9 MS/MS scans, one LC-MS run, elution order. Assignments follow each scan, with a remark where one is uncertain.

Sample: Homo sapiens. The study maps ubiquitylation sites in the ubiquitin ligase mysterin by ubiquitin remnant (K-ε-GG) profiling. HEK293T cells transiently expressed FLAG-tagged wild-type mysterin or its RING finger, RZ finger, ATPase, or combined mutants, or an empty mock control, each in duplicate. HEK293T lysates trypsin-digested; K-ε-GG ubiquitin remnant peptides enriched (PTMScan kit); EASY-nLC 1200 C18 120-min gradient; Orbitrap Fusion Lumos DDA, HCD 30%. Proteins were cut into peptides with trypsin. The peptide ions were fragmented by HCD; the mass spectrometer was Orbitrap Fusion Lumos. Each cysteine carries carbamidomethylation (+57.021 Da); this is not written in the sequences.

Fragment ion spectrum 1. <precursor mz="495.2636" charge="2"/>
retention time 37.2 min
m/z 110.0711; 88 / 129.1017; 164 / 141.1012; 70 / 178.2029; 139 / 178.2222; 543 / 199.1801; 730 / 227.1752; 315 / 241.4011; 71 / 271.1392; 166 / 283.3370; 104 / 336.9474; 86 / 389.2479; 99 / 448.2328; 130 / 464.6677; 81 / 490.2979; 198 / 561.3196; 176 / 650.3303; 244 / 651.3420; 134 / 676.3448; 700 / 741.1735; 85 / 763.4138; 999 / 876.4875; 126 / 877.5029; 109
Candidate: AK[+114.0429]DILCR (0.85)
Modifications: a diglycine remnant of ubiquitin on K2; Precursor error: +0.3 ppm; Source protein: DNA-directed RNA polymerase II subunit RPB1 (POLR2A, P24928)
Fragment matches: 448.2328 = y3, 561.3196 = y4, 676.3448 = y5

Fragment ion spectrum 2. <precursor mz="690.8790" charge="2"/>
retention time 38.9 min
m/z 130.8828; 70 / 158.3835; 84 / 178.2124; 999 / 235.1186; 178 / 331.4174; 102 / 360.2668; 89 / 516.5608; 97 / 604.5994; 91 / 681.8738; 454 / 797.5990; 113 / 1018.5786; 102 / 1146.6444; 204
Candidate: HPQFLK[+114.0429]NQVR (0.60)
Fragment matches: 235.1186 = b2, 681.8738 = parent-H2O^2+, 1018.5786 = y7, 1146.6444 = y8

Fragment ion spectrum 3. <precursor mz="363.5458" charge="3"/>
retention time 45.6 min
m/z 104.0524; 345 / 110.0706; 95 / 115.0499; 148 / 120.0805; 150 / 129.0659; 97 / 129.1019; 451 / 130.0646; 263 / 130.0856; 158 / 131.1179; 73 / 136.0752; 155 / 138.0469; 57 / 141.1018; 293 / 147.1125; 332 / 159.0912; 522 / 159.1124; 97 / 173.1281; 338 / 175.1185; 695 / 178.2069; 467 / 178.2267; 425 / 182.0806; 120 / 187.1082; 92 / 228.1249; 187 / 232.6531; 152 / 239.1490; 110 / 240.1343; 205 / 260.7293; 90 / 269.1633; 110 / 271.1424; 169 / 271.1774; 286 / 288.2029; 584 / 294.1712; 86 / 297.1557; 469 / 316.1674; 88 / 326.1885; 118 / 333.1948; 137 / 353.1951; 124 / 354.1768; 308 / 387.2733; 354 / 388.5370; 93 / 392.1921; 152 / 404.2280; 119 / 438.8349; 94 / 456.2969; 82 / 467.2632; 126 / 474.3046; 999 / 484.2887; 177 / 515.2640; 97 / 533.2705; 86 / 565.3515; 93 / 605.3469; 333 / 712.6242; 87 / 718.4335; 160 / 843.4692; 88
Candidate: QK[+114.0429]IMSVIR (0.98)
Modifications: a diglycine remnant of ubiquitin on K2; Precursor error: -1.5 ppm; Source protein: Sarcoplasmic/endoplasmic reticulum calcium ATPase 2 (ATP2A2, P16615)
Fragment matches: 104.0524 = imm. M, 175.1185 = y1, 271.1774 = y2-NH3, 288.2029 = y2, 294.1712 = y5-H2O^2+, 353.1951 = b2-H2O, 354.1768 = b2-NH3, 387.2733 = y3, 456.2969 = a3, 467.2632 = b3-NH3, 474.3046 = y4, 484.2887 = b3, 605.3469 = y5, 718.4335 = y6

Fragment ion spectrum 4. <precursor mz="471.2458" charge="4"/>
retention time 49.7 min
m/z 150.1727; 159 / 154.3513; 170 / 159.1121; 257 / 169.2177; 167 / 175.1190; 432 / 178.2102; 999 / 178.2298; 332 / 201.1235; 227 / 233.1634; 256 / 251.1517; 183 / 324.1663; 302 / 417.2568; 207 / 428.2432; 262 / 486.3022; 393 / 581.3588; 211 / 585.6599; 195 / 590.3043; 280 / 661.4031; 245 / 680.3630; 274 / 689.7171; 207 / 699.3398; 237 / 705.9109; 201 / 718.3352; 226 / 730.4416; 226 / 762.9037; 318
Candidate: no reliable match

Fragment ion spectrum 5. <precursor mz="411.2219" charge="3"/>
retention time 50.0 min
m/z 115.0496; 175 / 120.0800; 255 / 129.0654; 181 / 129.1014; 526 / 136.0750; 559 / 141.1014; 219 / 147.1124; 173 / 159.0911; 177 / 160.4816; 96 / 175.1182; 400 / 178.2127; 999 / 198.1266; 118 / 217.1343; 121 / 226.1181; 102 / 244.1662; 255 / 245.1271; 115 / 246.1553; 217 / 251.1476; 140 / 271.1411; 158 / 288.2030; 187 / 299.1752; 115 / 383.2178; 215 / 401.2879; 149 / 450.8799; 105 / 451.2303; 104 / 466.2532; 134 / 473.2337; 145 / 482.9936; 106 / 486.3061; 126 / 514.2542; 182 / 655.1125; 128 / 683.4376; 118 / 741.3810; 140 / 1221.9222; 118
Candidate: not identified

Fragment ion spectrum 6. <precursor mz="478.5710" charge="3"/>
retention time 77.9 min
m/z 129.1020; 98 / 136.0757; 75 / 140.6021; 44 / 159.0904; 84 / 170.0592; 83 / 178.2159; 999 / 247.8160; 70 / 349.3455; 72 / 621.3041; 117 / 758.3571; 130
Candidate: WYVNLHSLMDR (0.60)
Fragment matches: 136.0757 = imm. Y, 159.0904 = imm. W, 621.3041 = y5, 758.3571 = y6

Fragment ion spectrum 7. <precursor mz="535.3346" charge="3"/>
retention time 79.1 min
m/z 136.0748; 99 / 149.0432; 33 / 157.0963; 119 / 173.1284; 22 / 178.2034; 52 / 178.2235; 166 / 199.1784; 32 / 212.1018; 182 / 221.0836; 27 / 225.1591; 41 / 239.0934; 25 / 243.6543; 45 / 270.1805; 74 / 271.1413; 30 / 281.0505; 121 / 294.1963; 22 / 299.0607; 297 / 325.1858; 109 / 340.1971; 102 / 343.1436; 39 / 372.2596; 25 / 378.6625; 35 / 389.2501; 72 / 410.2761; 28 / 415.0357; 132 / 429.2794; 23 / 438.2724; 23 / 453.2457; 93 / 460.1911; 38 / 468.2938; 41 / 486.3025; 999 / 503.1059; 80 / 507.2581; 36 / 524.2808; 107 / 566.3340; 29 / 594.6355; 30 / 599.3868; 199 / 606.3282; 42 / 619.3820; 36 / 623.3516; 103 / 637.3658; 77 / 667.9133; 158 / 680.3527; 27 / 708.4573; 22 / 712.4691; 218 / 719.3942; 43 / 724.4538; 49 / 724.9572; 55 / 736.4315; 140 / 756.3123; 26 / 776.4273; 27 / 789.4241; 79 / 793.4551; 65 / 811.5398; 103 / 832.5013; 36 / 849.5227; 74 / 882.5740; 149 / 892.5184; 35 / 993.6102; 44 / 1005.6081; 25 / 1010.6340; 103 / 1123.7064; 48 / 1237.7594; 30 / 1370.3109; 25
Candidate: none found

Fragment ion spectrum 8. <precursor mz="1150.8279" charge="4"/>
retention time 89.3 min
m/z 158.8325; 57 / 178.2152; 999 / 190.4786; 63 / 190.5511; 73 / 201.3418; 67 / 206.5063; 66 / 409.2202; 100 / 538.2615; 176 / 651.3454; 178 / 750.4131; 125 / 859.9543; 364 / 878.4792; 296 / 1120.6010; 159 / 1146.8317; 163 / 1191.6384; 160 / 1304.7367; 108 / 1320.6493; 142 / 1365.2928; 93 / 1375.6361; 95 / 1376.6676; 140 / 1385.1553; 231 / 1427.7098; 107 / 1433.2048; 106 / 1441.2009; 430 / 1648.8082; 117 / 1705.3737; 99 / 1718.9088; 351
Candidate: unidentified

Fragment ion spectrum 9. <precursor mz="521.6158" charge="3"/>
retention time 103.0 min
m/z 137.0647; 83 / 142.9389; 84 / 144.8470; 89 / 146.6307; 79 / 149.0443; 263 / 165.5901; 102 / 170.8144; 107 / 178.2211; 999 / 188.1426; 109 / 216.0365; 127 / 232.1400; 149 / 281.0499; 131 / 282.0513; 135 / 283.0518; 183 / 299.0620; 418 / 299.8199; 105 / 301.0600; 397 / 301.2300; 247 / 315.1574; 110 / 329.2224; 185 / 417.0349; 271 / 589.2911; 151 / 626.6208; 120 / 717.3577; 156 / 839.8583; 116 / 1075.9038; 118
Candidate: none found